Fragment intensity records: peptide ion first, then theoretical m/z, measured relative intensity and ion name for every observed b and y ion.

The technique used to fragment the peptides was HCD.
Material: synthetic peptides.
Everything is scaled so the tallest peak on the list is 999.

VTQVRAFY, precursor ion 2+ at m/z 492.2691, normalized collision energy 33
{182.081, 310} [y1], {201.123, 200} [b2], {292.679, 10} [b5++], {329.150, 50} [y2], {442.735, 30} [y7++], {556.288, 190} [y4],
{584.352, 60} [b5], {655.356, 559} [y5], {783.415, 999} [y6], {802.457, 90} [b7], {884.462, 619} [y7]

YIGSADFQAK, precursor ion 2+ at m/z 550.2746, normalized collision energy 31
{147.113, 50} [y1], {218.150, 20} [y2], {277.155, 130} [b2], {334.176, 20} [b3], {346.208, 40} [y3], {493.277, 110} [y4],
{608.304, 70} [y5], {679.341, 60} [y6], {766.373, 80} [y7], {823.394, 999} [y8], {936.479, 80} [y9]

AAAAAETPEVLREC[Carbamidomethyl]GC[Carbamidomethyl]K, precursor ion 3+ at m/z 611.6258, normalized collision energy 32
{143.081, 689} [b2], {147.113, 130} [y1], {214.119, 589} [b3], {285.156, 210} [b4], {307.143, 50} [y2], {356.193, 40} [b5],
{364.165, 50} [y3], {511.250, 70} [y8++], {524.196, 50} [y4], {575.771, 30} [y9++], {586.283, 10} [b7], {624.297, 999} [y10++],
{674.821, 539} [y11++], {739.342, 440} [y12++], {774.861, 809} [y13++], {809.339, 40} [y6], {810.379, 430} [y14++], {845.898, 300} [y15++],
{881.417, 30} [y16++], {922.423, 70} [y7], {1021.492, 80} [y8], {1150.534, 50} [y9], {1247.587, 320} [y10], {1348.635, 50} [y11]

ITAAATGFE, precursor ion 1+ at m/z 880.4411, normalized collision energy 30
{148.060, 252} [y1], {215.139, 329} [b2], {286.176, 549} [b3], {295.129, 977} [y2], {352.150, 318} [y3], {357.213, 999} [b4],
{428.250, 626} [b5], {453.198, 758} [y4], {524.235, 406} [y5], {529.298, 230} [b6], {586.320, 296} [b7], {595.272, 99} [y6],
{733.388, 165} [b8]

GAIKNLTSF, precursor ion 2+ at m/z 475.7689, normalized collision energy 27
{129.066, 90} [b2], {166.086, 979} [y1], {242.150, 50} [b3], {253.118, 999} [y2], {349.713, 40} [b7++], {354.166, 60} [y3],
{370.245, 40} [b4], {411.740, 50} [y7++], {484.288, 60} [b5], {597.372, 280} [b6], {698.420, 430} [b7], {709.388, 280} [y6],
{785.452, 260} [b8], {822.472, 130} [y7]

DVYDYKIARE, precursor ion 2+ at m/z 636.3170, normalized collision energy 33
{215.103, 529} [b2], {375.199, 30} [y3], {390.224, 190} [y6++], {447.738, 50} [y7++], {488.283, 80} [y4], {493.193, 30} [b4],
{529.269, 300} [y8++], {578.803, 140} [y9++], {616.378, 60} [y5], {779.441, 999} [y6], {894.468, 50} [y7], {1057.531, 689} [y8]

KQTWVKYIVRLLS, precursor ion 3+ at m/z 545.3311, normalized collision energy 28
{106.050, 125} [y1], {432.271, 125} [y7++], {467.761, 375} [b7++], {488.319, 250} [y4], {496.319, 250} [y8++], {524.303, 250} [b8++],
{544.288, 125} [b4], {587.388, 874} [y5], {643.356, 749} [b5], {689.416, 500} [y11++], {700.472, 749} [y6], {753.446, 749} [y12++],
{764.972, 125} [b12++], {771.451, 250} [b6], {863.535, 999} [y7]

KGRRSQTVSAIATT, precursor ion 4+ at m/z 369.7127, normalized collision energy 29
{120.066, 390} [y1], {186.124, 20} [b2], {221.113, 80} [y2], {272.160, 110} [b7+++], {334.193, 20} [b9+++], {357.212, 20} [b6++],
{407.736, 130} [b7++], {457.270, 60} [b8++], {500.786, 120} [b9++], {536.305, 999} [b10++], {592.847, 569} [b11++], {628.365, 230} [b12++],
{1071.602, 10} [b10]

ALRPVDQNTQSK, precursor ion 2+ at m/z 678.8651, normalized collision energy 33
{147.113, 272} [y1], {185.128, 91} [b2], {234.145, 749} [y2], {341.230, 568} [b3], {362.203, 136} [y3], {390.722, 45} [b7++],
{447.743, 91} [b8++], {463.251, 159} [y4], {498.267, 318} [b9++], {508.754, 91} [y9++], {537.351, 204} [b5], {577.294, 68} [y5],
{586.805, 45} [y10++], {605.812, 45} [b11++], {652.378, 999} [b6], {705.353, 227} [y6], {780.436, 409} [b7], {820.380, 91} [y7],
{894.479, 522} [b8], {995.527, 409} [b9], {1016.501, 318} [y9], {1123.585, 409} [b10], {1210.617, 136} [b11]

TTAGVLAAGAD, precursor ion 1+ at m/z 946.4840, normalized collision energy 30
{203.103, 175} [b2], {331.161, 932} [b4], {333.140, 486} [y4], {404.178, 297} [y5], {430.230, 999} [b5], {517.262, 432} [y6],
{543.314, 540} [b6], {614.351, 472} [b7], {742.409, 243} [b9]